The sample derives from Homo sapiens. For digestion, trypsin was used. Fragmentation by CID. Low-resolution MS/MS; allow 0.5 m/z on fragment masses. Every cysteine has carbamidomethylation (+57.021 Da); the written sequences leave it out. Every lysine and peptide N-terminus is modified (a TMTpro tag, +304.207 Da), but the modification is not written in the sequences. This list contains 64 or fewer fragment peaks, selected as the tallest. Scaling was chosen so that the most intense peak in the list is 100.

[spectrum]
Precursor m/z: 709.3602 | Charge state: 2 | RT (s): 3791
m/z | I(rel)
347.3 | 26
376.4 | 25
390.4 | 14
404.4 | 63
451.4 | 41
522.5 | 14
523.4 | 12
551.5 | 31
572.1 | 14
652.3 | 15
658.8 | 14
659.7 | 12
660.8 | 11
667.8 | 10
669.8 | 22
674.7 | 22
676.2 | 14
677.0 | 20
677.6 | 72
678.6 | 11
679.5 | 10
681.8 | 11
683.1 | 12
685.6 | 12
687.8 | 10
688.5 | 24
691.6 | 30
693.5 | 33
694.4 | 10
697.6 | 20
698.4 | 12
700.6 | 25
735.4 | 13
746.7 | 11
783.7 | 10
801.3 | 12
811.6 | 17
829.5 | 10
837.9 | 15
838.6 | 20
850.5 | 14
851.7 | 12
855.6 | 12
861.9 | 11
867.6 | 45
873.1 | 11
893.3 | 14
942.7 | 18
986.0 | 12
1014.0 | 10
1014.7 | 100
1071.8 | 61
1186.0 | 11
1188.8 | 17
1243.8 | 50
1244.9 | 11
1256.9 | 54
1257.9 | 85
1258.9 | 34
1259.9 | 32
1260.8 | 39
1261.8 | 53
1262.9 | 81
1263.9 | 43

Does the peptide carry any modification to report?
No modifications to list.

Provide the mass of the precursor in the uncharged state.
It comes to 1416.706 Da, via (m/z − 1.00728) × 2.

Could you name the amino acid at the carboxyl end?
The residue is arginine (R).

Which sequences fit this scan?
VFPYMEGDR
Probability: 0.99

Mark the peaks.
y3 347.3 | a1 376.4 | b1 404.4 | b2 551.5 | parent-18^2+ 700.6 | b4 811.6 | y7-17 850.5 | y7 867.6 | b5 942.7 | y8 1014.7 | b6 1071.8 | b8 1243.8 | b8 M+1 1244.9

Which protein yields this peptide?
Histone-lysine N-methyltransferase NSD2 (NSD2, O96028), residues 936 to 944.

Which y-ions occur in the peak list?
y3, y7 and y8.

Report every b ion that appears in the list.
b1, b2, b4, b5, b6 and b8.

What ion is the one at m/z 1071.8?
The m/z 1071.8 peak is b6, meaning the first 6 residues (VFPYME), charge 1+.